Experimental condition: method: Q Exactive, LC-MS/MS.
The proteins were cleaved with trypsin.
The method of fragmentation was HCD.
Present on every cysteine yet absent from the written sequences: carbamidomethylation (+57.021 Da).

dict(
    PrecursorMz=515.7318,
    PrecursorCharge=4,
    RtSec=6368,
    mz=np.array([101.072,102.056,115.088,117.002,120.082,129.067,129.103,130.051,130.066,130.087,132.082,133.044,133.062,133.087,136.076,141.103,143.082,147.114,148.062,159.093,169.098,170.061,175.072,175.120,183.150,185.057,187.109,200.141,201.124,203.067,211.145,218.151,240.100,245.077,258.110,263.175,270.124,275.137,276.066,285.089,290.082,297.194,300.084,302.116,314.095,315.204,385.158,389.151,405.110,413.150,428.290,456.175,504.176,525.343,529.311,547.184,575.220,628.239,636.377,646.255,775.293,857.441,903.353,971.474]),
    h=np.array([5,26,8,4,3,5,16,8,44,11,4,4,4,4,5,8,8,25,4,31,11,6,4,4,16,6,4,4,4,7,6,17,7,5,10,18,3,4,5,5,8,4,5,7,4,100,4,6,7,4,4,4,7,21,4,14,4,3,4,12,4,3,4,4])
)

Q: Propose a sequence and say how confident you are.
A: {"AADCEVEQWDSDEPIPAK": "confident, 99%"}

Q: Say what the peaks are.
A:
mz,ion
315.204,y3+
159.093,immonium W
102.056,immonium E
147.114,y1+
525.343,y5+
263.175,y5++
218.151,y2+
129.103,y1-H2O+
183.150,int(PI-CO)
547.184,b5+
646.255,b6+
130.087,y1-NH3+
169.098,int(PA)
258.110,b3+
115.088,a2+
290.082,int(CE)
143.082,b2+
141.103,int(PA-CO)
302.116,int(WD)
240.100,b3-H2O+
504.176,int(DCEV)
203.067,int(DS)
405.110,int(DCE)
185.057,int(DS-H2O)
211.145,int(PI)
389.151,int(CEV)
276.066,int(DC)
245.077,int(DE)
101.072,immonium Q
297.194,y3-H2O+
428.290,y4+
133.044,immonium C(cam)
636.377,y6-H2O+
775.293,b7+
200.141,y2-H2O+
201.124,y2-NH3+
971.474,y9+
175.072,int(DS-CO)
903.353,b8+
628.239,b6-H2O+